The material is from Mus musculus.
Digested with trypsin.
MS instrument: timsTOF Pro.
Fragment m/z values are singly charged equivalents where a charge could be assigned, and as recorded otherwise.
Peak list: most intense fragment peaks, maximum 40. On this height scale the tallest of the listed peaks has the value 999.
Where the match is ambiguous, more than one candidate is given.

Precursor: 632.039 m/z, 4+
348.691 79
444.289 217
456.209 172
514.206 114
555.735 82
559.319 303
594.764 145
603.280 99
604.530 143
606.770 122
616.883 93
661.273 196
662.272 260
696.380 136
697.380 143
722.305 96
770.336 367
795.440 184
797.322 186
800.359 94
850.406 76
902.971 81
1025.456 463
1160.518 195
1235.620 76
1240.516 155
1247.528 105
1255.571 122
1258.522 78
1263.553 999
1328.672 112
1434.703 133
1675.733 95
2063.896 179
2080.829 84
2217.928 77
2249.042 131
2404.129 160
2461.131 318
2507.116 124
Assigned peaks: {"348.691": "y6++", "444.289": "y4", "559.319": "y5", "696.380": "y6", "795.440": "y7", "2063.896": "y17"}
Likeliest peptide: GHT[-18.0106]AISYC[+57.0215]HETM[+15.9949]TGWVHDVLGR
ID confidence: 10%
Competing matches: GHTAISYC[+57.0215]HETM[+15.9949]T[-18.0106]GWVHDVLGR (prob. 10%); GHTAISYC[+57.0215]HET[-18.0106]M[+15.9949]TGWVHDVLGR (prob. 10%); GHTAIS[-18.0106]YC[+57.0215]HETM[+15.9949]TGWVHDVLGR (prob. 5%)